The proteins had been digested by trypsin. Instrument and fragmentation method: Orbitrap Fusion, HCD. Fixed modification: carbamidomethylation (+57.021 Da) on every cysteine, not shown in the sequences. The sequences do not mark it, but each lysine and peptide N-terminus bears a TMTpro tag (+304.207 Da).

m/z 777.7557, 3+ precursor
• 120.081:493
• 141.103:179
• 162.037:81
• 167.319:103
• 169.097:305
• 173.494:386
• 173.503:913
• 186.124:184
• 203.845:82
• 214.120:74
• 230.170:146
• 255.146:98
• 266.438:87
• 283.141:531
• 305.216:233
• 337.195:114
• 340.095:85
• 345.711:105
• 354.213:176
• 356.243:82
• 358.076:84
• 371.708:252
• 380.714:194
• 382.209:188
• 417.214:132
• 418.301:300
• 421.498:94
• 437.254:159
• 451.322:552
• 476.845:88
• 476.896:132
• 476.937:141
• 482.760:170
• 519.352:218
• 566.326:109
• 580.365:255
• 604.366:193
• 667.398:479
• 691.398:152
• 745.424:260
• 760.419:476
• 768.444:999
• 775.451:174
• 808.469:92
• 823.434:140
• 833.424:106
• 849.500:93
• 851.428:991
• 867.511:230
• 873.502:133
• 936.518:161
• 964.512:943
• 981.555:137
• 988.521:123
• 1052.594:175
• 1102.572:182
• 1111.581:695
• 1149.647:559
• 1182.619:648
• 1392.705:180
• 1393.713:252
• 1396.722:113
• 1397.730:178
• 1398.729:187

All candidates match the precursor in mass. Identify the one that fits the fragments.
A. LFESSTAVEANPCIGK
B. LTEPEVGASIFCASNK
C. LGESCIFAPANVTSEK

Chosen: C (LGESCIFAPANVTSEK). Matched fragment ions of the b and y series: 2 for A, 3 for B and 15 for C.

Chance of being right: 99%
Ion assignments: immonium F at 120.081 | int(AP-CO) at 141.103 | int(AP) at 169.097 | int(NV-CO) at 186.124 | int(NV) at 214.120 | int(PAN) at 283.141 | cleaved tag at 305.216 | int(PANV) at 382.209 | b1 at 418.301 | y1 at 451.322 | y8-H2O++ at 566.326 | y2 at 580.365 | b3 at 604.366 | y3 at 667.398 | b4 at 691.398 | y4 at 768.444 | a5 at 823.434 | b5-H2O at 833.424 | y5-H2O at 849.500 | b5 at 851.428 | y5 at 867.511 | a6 at 936.518 | b6 at 964.512 | y6 at 981.555 | y7 at 1052.594 | b7 at 1111.581 | y8 at 1149.647 | b8 at 1182.619